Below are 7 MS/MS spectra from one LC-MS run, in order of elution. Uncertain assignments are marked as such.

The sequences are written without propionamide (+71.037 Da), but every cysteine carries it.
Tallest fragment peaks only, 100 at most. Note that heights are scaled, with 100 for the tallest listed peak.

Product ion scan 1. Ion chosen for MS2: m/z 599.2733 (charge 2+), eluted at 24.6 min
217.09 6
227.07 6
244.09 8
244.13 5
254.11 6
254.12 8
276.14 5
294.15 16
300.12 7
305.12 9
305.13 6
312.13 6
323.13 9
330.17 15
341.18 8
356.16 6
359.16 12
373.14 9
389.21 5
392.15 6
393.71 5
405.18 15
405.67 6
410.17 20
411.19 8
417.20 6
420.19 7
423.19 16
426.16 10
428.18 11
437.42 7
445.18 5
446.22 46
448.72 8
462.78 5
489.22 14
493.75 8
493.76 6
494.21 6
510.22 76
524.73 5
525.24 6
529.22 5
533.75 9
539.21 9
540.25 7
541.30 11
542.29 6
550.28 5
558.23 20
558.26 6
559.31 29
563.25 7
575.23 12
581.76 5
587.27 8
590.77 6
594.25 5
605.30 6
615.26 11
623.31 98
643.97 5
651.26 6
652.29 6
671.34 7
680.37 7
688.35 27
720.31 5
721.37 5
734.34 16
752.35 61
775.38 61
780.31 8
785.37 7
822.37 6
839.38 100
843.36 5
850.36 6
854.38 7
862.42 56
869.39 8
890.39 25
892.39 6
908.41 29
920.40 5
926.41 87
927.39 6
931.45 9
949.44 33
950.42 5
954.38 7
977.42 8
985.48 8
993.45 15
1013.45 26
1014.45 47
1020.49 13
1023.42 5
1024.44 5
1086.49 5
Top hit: (+42.01)-AASSSEISEM(+15.99)K
Probability: 99%
Backbone bonds with an ion: 8 of 10
Peak assignments: y2 = 294.15, y3 = 423.19, y4 = 510.22, y5 = 623.31, y6 = 752.35, y7 = 839.38, y7++ = 420.19, y8 = 926.41, y9 = 1013.45, b4 = 359.16, b6 = 575.23, y2-H2O = 276.14, y3-H2O = 405.18, y4-CH4SO = 446.22, y5-CH4SO = 559.31, y5-H2O = 605.30, y6-CH4SO = 688.35, y6-H2O = 734.34, y7-CH4SO = 775.38, y7-H2O++ = 411.19, y8-CH4SO = 862.42, y8-H2O = 908.41, y9-CH4SO = 949.44, y10-CH4SO = 1020.49, y10-H2O++ = 533.75, b5-H2O = 428.18, a3 = 244.13, prec-NH3++ = 590.77, internal-SEI = 330.17, internal-SSEI = 417.20

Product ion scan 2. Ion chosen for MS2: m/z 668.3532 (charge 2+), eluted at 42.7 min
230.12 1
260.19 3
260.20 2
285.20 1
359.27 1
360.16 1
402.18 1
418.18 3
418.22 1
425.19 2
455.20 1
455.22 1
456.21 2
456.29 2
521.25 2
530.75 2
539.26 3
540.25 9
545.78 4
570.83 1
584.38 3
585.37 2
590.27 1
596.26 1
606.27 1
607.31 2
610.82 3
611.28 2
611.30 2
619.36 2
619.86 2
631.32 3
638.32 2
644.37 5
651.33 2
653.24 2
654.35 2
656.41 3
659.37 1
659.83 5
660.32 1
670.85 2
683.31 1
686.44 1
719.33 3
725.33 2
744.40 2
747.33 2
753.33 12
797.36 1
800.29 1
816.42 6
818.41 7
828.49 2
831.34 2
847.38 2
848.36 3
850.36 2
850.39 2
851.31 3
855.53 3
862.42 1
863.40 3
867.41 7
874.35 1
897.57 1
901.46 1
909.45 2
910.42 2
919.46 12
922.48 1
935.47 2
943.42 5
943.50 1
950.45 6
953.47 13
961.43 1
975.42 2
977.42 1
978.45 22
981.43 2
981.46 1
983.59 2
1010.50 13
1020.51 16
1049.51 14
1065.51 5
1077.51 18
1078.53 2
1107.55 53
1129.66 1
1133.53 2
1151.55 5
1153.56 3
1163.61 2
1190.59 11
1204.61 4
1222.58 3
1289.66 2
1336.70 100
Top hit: IAMTTCEQIVR
Probability: 90%
Backbone bonds with an ion: 6 of 10
Peak assignments: y5 = 644.37, y6 = 818.41, y7 = 919.46, y8 = 1020.51, y9 = 1151.55, y10 = 1222.58, y7-H2O = 901.46, y9-H2O = 1133.53, prec-NH3++ = 659.83

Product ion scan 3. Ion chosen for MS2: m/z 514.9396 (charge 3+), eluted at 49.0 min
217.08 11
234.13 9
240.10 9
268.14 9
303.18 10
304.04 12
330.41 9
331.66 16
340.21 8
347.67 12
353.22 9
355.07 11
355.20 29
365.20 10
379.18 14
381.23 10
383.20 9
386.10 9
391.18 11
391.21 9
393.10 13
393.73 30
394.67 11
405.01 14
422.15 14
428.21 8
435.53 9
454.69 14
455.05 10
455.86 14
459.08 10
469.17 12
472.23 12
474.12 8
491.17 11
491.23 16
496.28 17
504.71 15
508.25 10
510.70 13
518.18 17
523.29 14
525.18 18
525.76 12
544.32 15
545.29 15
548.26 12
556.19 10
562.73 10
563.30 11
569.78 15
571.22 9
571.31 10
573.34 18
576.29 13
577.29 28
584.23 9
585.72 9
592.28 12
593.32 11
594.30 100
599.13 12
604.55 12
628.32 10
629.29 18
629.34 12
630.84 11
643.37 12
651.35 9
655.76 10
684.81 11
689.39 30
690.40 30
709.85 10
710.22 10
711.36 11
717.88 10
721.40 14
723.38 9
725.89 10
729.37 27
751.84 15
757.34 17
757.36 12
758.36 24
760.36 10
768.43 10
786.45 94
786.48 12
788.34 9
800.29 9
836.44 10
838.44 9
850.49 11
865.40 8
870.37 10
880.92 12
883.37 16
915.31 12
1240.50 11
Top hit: ERPPNYPGSLVWK
Probability: 90%
Backbone bonds with an ion: 5 of 12
Peak assignments: y6 = 689.39, y7 = 786.45, y7++ = 393.73, y11++ = 629.34, b3 = 383.20, b5 = 594.30, b6 = 757.36, b6++ = 379.18, b2-H2O = 268.14, b3-H2O = 365.20, b5-H2O = 576.29, a6 = 729.37, internal-PGSL = 355.20

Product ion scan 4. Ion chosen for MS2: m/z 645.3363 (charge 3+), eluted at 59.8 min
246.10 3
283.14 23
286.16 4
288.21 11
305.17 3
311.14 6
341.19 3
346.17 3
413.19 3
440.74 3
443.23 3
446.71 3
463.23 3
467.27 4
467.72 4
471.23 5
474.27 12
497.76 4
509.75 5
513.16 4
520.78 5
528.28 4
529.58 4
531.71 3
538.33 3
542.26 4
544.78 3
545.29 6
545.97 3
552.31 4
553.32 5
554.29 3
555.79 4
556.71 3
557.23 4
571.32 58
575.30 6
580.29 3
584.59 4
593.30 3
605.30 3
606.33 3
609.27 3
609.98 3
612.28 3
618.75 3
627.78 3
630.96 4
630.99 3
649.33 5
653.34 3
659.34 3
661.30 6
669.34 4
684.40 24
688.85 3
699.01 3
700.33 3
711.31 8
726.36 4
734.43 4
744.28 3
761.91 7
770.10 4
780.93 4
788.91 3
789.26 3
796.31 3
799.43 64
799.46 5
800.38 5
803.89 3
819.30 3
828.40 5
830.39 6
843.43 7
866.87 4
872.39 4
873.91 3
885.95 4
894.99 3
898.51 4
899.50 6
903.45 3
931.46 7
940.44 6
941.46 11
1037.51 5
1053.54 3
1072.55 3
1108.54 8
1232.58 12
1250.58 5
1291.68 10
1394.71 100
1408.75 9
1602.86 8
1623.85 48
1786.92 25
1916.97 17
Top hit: FYTKPPQCVDIPADLR
Probability: 99%
Backbone bonds with an ion: 12 of 15
Peak assignments: y2 = 288.21, y4 = 474.27, y5 = 571.32, y5++ = 286.16, y6 = 684.40, y7 = 799.43, y8 = 898.51, y9 = 1072.55, y11++ = 649.33, y12 = 1394.71, y13++ = 761.91, y14 = 1623.85, y15 = 1786.92, b2 = 311.14, b10 = 1250.58, y5-NH3 = 554.29, y8-H2O++ = 440.74, y12-H2O++ = 688.85, b8-H2O++ = 509.75, b10-H2O = 1232.58, a2 = 283.14, internal-PPQCVD = 711.31

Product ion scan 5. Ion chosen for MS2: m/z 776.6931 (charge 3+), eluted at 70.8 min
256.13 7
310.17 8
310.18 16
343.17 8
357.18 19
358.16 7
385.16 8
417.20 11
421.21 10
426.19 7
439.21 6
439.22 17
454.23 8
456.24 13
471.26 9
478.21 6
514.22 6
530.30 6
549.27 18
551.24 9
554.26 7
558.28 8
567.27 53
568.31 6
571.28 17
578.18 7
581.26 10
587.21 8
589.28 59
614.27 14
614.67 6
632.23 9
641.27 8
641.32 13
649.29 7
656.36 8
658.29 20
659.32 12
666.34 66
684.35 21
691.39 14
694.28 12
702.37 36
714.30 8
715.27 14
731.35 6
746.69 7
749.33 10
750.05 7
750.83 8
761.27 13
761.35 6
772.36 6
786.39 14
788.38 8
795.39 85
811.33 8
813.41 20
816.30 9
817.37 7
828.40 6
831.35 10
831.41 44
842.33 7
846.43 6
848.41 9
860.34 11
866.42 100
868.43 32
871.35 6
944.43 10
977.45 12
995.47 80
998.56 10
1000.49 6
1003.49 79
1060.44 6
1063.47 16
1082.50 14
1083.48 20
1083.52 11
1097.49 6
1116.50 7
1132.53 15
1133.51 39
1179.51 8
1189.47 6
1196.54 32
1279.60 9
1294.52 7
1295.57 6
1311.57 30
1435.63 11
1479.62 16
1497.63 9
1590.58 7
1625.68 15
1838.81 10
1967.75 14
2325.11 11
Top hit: TATSLDLEWDNSEAEVQEYK
Probability: 99%
Backbone bonds with an ion: 13 of 19
Peak assignments: y2 = 310.18, y3 = 439.22, y4 = 567.27, y5 = 666.34, y6 = 795.39, y7 = 866.42, y8 = 995.47, y9 = 1082.50, y10 = 1196.54, y11 = 1311.57, y12 = 1497.63, y12++ = 749.33, b6 = 589.28, b7 = 702.37, b8 = 831.41, b10 = 1132.53, y3-H2O = 421.21, y4-H2O = 549.27, y7-H2O = 848.41, y8-H2O = 977.45, y10-NH3 = 1179.51, y11-NH3 = 1294.52, y12-H2O = 1479.62, b3-H2O = 256.13, b4-H2O = 343.17, b5-H2O = 456.24, b6-H2O = 571.28, b7-H2O = 684.35, b8-H2O = 813.41, internal-EVQ = 357.18, internal-TSLD = 417.20

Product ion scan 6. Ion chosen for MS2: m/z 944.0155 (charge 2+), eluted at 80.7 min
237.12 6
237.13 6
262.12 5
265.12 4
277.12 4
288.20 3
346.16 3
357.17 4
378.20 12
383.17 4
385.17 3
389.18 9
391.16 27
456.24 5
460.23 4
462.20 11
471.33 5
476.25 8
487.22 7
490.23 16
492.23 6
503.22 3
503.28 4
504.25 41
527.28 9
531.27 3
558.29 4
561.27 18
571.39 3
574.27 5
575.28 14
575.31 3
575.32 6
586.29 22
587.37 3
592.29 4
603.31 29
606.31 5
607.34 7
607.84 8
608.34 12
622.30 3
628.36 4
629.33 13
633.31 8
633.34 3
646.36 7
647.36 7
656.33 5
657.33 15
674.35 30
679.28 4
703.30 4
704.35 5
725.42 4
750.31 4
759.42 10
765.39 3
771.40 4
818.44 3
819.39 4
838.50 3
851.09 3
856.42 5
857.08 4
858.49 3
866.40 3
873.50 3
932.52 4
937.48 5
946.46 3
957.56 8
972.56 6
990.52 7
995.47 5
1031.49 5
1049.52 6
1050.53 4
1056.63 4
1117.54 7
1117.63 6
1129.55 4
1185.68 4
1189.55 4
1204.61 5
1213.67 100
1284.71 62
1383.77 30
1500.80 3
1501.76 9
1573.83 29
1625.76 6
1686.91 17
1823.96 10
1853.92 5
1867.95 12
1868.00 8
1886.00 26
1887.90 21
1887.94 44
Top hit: FNEIVAPGSVQCLAVLR
Probability: 99%
Backbone bonds with an ion: 10 of 16
Peak assignments: y2 = 288.20, y5 = 571.39, y7 = 873.50, y8 = 972.56, y11 = 1213.67, y11++ = 607.34, y12 = 1284.71, y13 = 1383.77, b2 = 262.12, b3 = 391.16, b4 = 504.25, b5 = 603.31, b6 = 674.35, b7 = 771.40, b4-NH3 = 487.22, b5-NH3 = 586.29, b6-H2O = 656.33, b6-NH3 = 657.33, a4 = 476.25, a5 = 575.32, a6 = 646.36, internal-NEI = 357.17, internal-NEIV = 456.24, y11++ isotope = 607.84, y11++ 2nd isotope = 608.34

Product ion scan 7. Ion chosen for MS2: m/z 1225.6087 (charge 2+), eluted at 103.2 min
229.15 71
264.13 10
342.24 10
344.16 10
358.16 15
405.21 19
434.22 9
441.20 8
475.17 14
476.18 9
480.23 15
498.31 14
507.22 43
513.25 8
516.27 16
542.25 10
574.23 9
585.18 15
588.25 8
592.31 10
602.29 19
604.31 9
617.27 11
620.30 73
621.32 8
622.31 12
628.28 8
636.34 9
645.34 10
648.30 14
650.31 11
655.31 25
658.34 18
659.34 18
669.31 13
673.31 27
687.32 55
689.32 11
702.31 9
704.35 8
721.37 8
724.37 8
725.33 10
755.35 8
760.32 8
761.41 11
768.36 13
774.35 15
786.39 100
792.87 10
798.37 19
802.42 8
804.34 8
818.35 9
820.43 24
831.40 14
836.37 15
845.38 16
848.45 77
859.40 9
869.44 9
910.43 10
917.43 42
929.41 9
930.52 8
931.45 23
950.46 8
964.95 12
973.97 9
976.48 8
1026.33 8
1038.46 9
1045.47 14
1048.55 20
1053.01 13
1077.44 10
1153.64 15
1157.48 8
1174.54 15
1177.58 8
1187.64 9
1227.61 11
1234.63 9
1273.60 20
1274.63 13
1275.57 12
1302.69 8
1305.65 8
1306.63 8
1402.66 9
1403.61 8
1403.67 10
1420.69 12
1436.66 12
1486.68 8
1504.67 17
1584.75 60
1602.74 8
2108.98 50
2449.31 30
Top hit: KMEFLHEQMVHFLQSMDTAK
Probability: 45%
Alternative assignments: PREHHGRGGM(+15.99)LSASAETLPAGFR, probability 15%
Another sequence also explains some of the peaks.
Peak assignments for the first candidate: y4 = 434.22, y10 = 1177.58, y12++ = 704.35, y13++ = 768.36, b6 = 786.39, b9 = 1174.54, b10 = 1273.60

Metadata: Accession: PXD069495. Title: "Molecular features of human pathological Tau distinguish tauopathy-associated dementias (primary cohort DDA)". Biological source: Homo sapiens. Experimental condition: material: cerebral cortex; clinical group: chronic traumatic encephalopathy; extract: sarkosyl-insoluble fraction. Proteins were subjected to digestion with trypsin. These spectra were measured on timsTOF Pro.